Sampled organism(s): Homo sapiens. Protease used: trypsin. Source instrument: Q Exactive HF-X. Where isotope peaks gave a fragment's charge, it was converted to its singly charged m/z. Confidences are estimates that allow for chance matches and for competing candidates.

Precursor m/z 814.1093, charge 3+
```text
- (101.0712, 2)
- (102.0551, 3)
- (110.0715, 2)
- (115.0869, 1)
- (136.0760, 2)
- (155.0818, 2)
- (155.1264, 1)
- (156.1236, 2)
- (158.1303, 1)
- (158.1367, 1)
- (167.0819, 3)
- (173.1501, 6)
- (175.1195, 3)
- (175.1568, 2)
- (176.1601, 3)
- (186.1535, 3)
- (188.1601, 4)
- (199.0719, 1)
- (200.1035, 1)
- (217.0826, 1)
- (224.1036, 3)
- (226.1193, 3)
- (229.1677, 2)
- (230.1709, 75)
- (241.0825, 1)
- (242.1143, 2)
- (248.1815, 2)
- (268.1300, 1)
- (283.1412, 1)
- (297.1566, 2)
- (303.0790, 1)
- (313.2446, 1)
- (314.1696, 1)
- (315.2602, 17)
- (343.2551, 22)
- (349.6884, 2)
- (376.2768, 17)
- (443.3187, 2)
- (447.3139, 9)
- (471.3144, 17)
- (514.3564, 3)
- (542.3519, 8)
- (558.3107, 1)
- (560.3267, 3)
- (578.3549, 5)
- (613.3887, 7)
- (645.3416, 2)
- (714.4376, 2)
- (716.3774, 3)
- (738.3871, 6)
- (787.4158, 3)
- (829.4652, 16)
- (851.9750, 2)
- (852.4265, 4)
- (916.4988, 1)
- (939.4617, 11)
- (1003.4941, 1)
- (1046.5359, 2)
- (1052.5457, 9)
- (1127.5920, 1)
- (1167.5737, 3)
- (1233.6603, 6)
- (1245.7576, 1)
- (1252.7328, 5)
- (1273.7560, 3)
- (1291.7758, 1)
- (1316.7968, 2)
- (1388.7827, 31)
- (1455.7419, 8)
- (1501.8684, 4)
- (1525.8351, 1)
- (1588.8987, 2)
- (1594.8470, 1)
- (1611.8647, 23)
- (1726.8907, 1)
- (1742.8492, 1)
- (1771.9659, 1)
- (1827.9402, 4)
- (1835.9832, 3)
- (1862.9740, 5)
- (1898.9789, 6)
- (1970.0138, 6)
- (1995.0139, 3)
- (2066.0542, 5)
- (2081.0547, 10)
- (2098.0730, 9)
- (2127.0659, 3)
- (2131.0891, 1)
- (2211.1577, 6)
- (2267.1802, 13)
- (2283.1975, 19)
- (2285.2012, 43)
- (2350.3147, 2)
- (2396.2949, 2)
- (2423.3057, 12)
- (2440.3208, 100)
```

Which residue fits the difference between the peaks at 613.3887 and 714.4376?
They sit 101.0489 apart, and that matches threonine (T) (residue mass 101.0477).

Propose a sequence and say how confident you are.
[+229.1629]-IQAATDSK[+229.1629]DISNC[+57.0215]MAK[+229.1629] (near certain, 99%)

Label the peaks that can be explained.
- 101.0712: imm Q
- 199.0719: int. TD-H2O
- 200.1035: int. QA
- 217.0826: int. TD
- 230.1709: intact tag
- 315.2602: a1
- 343.2551: b1
- 376.2768: y1
- 443.3187: a2
- 447.3139: y2
- 471.3144: b2
- 514.3564: a3
- 542.3519: b3
- 560.3267: int. DSK[+229.1629]
- 578.3549: y3
- 613.3887: b4
- 714.4376: b5
- 738.3871: y4
- 829.4652: b6
- 851.9750: b12++
- 852.4265: y5
- 916.4988: b7
- 939.4617: y6
- 1052.5457: y7
- 1167.5737: y8
- 1245.7576: a8
- 1273.7560: b8
- 1388.7827: b9
- 1501.8684: b10
- 1588.8987: b11
- 1594.8470: y10-NH3
- 1611.8647: y10
- 1726.8907: y11
- 1827.9402: y12
- 1862.9740: b13
- 1898.9789: y13
- 1970.0138: y14
- 2081.0547: y15-NH3
- 2098.0730: y15
- 2440.3208: precursor

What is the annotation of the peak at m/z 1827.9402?
That's y12 at m/z 1827.9402, in other words the last 12 residues (TDSKDISNCMAK), charge 1+.

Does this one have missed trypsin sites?
After K8; 1 in total.